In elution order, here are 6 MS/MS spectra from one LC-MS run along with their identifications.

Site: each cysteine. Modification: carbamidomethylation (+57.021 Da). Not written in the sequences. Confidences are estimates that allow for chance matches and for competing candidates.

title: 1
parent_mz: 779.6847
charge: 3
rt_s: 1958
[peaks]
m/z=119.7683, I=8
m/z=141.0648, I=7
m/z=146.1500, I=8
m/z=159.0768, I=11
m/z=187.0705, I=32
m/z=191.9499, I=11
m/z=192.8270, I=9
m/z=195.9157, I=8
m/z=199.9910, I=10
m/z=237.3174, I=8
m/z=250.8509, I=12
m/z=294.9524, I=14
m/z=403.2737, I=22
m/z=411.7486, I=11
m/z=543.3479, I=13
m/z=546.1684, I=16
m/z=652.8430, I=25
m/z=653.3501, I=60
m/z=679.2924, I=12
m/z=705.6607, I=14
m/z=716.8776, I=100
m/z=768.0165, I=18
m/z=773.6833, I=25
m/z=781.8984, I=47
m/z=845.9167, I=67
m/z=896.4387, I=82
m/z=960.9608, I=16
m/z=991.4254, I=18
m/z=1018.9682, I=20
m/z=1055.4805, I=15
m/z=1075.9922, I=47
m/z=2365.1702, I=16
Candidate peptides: {"GEDDETEEGAGDM(+15.99)SQVKPVLSK": "high"}
Elemental formula: C94H153N25O42S
Neutral mass: 2336.032 Da
Identified fragments: y5 = 543.3479, y12²⁺ = 652.8430, y14²⁺ = 716.8776, y16²⁺ = 845.9167, y17²⁺ = 896.4387, y18²⁺ = 960.9608, y20²⁺ = 1075.9922, b2 = 187.0705, b5 = 546.1684, a2 = 159.0768, precursor-H2O³⁺ = 773.6833

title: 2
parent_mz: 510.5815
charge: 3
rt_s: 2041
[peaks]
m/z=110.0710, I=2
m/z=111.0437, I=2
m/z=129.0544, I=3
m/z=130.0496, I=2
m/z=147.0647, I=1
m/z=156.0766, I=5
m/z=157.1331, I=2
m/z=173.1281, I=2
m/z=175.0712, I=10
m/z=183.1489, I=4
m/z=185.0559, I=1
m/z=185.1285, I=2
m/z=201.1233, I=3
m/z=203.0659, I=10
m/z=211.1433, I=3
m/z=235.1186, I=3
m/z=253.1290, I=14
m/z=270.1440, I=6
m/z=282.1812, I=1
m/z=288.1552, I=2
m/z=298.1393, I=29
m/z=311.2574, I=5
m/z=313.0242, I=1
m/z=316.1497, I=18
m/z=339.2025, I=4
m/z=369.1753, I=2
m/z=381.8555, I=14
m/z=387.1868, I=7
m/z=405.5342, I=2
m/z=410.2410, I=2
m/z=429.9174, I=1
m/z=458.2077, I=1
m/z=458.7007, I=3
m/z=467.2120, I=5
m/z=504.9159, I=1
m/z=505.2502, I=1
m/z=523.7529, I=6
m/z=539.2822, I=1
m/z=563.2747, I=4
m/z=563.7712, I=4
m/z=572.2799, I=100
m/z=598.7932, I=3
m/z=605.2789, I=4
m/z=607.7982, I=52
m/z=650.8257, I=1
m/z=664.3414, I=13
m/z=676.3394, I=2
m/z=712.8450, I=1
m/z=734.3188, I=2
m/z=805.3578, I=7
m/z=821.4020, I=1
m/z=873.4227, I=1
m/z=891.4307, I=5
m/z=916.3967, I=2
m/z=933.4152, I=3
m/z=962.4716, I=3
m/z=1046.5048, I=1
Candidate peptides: {"DSLAPLQAEHSQPH": "very high"}
Elemental formula: C65H100N20O23
Neutral mass: 1528.723 Da
Identified fragments: y1 = 156.0766, y2 = 253.1290, y5 = 605.2789, y6 = 734.3188, y7 = 805.3578, y8 = 933.4152, y8²⁺ = 467.2120, y9 = 1046.5048, y9²⁺ = 523.7529, y10²⁺ = 572.2799, y11²⁺ = 607.7982, y11³⁺ = 405.5342, y12²⁺ = 664.3414, b2 = 203.0659, b3 = 316.1497, b4 = 387.1868, y2-H2O = 235.1186, y8-NH3 = 916.3967, y8-H2O²⁺ = 458.2077, y8-NH3²⁺ = 458.7007, y10-H2O²⁺ = 563.2747, y10-NH3²⁺ = 563.7712, y11-H2O²⁺ = 598.7932, b2-H2O = 185.0559, b3-H2O = 298.1393, b4-H2O = 369.1753, a2 = 175.0712, a3 = 288.1552, int LA-CO = 157.1331, int SL-CO = 173.1281, int PL-CO = 183.1489, int LA = 185.1285, int SL = 201.1233, int PL = 211.1433, int LAP = 282.1812, int PLQ = 339.2025, int APLQ = 410.2410, int PLQAE = 539.2822, int PLQAEH = 676.3394, Imm-H = 110.0710

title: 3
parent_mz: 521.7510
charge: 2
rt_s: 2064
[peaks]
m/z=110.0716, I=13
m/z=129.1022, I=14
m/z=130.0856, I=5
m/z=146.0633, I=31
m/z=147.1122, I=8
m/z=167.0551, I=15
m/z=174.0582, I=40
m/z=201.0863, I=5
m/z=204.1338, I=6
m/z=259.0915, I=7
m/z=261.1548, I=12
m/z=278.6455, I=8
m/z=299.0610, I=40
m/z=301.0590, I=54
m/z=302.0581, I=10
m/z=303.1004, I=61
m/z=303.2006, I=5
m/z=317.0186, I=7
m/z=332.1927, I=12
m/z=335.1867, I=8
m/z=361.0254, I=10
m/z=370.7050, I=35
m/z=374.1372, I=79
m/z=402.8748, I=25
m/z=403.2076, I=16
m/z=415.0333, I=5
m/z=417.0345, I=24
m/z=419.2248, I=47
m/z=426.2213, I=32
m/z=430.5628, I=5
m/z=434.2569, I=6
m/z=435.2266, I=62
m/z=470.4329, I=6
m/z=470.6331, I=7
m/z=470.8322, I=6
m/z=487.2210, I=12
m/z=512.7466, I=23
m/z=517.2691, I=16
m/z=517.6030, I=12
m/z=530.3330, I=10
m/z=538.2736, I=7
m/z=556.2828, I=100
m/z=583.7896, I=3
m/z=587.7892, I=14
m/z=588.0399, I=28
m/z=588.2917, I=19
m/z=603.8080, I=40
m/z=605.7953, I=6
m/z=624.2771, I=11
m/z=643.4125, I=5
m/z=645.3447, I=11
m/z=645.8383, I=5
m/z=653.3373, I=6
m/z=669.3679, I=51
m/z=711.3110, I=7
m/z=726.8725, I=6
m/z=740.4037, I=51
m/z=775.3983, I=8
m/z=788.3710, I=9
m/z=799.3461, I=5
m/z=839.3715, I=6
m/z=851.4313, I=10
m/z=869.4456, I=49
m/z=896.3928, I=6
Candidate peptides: {"(+42.01)-MEAIHSAGGK": "very high"}
Elemental formula: C43H71N13O15S
Neutral mass: 1041.487 Da
Identified fragments: y1 = 147.1122, y2 = 204.1338, y3 = 261.1548, y4 = 332.1927, y5 = 419.2248, y6 = 556.2828, y6²⁺ = 278.6455, y7 = 669.3679, y7²⁺ = 335.1867, y8 = 740.4037, y8²⁺ = 370.7050, y9 = 869.4456, y9²⁺ = 435.2266, b1 = 174.0582, b2 = 303.1004, b3 = 374.1372, b4 = 487.2210, b5 = 624.2771, b6 = 711.3110, b8 = 839.3715, b9 = 896.3928, y1-H2O = 129.1022, y1-NH3 = 130.0856, y6-H2O = 538.2736, y9-H2O = 851.4313, y9-H2O²⁺ = 426.2213, a1 = 146.0633, precursor-H2O²⁺ = 512.7466, int EA = 201.0863, Imm-H = 110.0716

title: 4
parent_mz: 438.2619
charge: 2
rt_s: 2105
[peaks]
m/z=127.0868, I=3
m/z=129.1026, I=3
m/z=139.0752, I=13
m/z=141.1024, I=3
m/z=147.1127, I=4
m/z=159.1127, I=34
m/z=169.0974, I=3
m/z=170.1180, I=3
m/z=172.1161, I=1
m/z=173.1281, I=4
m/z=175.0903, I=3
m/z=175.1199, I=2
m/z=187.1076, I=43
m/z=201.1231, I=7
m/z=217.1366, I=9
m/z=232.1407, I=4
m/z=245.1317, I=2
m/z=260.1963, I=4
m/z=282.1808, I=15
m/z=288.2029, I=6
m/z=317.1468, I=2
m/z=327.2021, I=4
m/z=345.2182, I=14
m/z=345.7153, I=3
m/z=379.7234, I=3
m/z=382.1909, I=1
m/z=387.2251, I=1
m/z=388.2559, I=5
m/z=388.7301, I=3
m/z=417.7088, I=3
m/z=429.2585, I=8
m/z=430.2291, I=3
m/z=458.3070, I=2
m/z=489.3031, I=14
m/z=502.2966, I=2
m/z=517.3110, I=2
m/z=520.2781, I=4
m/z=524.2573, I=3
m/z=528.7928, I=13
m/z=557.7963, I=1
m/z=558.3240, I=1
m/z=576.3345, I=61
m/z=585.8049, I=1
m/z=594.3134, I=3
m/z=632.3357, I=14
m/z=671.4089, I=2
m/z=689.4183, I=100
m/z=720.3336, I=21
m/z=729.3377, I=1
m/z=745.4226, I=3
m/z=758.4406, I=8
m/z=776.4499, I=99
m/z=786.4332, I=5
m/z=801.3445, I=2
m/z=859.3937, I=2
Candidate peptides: {"VSLSTGAIK": "very high"}
Elemental formula: C38H70N10O13
Neutral mass: 874.509 Da
Identified fragments: y1 = 147.1127, y2 = 260.1963, y4 = 388.2559, y5 = 489.3031, y6 = 576.3345, y7 = 689.4183, y8 = 776.4499, y8²⁺ = 388.7301, b2 = 187.1076, b4 = 387.2251, y1-H2O = 129.1026, y6-H2O = 558.3240, y7-H2O = 671.4089, y8-H2O = 758.4406, y8-H2O²⁺ = 379.7234, b2-H2O = 169.0974, b3-H2O = 282.1808, a2 = 159.1127, precursor-H2O²⁺ = 429.2585, int SL-CO = 173.1281, int SL = 201.1231, int STGA = 317.1468

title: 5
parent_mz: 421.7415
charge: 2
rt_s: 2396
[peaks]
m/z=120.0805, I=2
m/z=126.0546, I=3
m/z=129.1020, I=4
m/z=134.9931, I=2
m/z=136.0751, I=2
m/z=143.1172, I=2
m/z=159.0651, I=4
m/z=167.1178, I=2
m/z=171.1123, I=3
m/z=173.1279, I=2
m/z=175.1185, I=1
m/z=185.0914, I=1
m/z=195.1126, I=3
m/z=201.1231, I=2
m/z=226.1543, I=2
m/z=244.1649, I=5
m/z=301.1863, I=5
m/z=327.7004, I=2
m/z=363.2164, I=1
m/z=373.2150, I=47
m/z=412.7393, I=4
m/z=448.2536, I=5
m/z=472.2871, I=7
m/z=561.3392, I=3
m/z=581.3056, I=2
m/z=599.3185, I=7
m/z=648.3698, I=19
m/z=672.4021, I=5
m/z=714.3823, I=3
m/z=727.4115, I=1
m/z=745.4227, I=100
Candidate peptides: {"PPSIFGPK": "very high"}
Elemental formula: C41H63N9O10
Neutral mass: 841.468 Da
Identified fragments: y2 = 244.1649, y3 = 301.1863, y4 = 448.2536, y5 = 561.3392, y6 = 648.3698, y7 = 745.4227, y7²⁺ = 373.2150, b2 = 195.1126, b6 = 599.3185, y1-H2O = 129.1020, y2-H2O = 226.1543, y7-H2O = 727.4115, b6-H2O = 581.3056, a2 = 167.1178, precursor-H2O²⁺ = 412.7393, int SI-CO = 173.1279, int PS = 185.0914, int SI = 201.1231, Imm-F = 120.0805

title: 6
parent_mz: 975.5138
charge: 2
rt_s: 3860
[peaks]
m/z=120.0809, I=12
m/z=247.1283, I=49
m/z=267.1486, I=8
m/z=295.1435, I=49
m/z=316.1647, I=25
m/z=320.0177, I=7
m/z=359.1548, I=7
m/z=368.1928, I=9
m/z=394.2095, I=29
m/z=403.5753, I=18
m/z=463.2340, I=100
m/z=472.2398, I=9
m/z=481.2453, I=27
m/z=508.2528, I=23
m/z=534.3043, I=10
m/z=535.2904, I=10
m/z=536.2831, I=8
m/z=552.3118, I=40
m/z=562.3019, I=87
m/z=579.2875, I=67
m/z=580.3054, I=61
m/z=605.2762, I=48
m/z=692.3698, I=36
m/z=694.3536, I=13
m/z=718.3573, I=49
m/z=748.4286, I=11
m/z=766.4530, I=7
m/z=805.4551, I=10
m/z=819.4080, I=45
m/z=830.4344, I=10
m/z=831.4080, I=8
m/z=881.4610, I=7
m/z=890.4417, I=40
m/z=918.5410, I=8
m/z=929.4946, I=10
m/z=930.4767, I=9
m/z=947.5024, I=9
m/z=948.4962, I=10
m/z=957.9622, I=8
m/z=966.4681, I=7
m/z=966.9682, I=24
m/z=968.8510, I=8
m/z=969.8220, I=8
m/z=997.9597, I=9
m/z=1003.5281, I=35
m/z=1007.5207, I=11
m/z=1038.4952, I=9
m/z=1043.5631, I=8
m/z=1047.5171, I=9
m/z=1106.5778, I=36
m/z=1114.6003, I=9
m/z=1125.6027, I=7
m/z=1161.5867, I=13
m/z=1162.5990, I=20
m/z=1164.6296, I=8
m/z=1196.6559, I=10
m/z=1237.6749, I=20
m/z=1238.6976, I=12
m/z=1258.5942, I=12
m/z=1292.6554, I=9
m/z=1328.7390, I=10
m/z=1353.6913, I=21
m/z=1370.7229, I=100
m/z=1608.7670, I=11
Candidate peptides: {"FFVSVPGNVLATLN(+0.98)GSVLD": "very high"}
Elemental formula: C90H140N20O28
Neutral mass: 1949.013 Da
Identified fragments: y2 = 247.1283, y6 = 605.2762, y7 = 718.3573, y8 = 819.4080, y9 = 890.4417, y10 = 1003.5281, y14 = 1370.7229, b2 = 295.1435, b3 = 394.2095, b4 = 481.2453, b5 = 580.3054, b9 = 947.5024, y5-H2O = 472.2398, y14-NH3 = 1353.6913, b4-H2O = 463.2340, b5-H2O = 562.3019, b8-H2O = 830.4344, b8-NH3 = 831.4080, b9-H2O = 929.4946, b9-NH3 = 930.4767, b10-NH3 = 1043.5631, b11-NH3 = 1114.6003, b13-NH3 = 1328.7390, a2 = 267.1486, int N(+0.98)GSV = 359.1548, int VPGN = 368.1928, int PGNVLA = 552.3118, Imm-F = 120.0809

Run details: The sample under study is from Homo sapiens. Dissociation method: HCD.